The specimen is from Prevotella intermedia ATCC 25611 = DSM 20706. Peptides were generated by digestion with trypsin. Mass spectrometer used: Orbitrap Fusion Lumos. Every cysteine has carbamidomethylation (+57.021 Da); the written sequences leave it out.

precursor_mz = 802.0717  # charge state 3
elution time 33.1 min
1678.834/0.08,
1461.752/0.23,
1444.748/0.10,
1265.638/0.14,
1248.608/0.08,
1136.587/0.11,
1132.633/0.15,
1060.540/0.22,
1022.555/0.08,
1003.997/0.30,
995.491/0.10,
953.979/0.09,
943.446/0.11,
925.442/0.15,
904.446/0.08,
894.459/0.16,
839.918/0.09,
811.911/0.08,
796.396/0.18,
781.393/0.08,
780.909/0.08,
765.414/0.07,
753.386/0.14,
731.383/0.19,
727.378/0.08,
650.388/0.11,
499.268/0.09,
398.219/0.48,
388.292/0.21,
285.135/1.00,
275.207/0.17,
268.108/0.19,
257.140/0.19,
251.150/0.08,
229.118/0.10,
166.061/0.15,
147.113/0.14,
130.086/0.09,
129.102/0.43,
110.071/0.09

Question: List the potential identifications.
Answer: FHLTVESEPVENKEDFDIKK - 0.99

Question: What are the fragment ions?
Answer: 147.113 = y1; 275.207 = y2; 388.292 = y3; 650.388 = y5; 765.414 = y6; 894.459 = y7; 1022.555 = y8; 1136.587 = y9; 1265.638 = y10; 1461.752 = y12; 731.383 = y12++; 1003.997 = y17++; 1060.540 = y18++; 285.135 = b2; 398.219 = b3; 499.268 = b4; 727.378 = b6; 943.446 = b8; 129.102 = y1-H2O; 130.086 = y1-NH3; 1248.608 = y10-NH3; 995.491 = y17-NH3++; 925.442 = b8-H2O; 257.140 = a2; 796.396 = parent-NH3+++; 229.118 = int VE; 251.150 = int HL; 110.071 = immonium H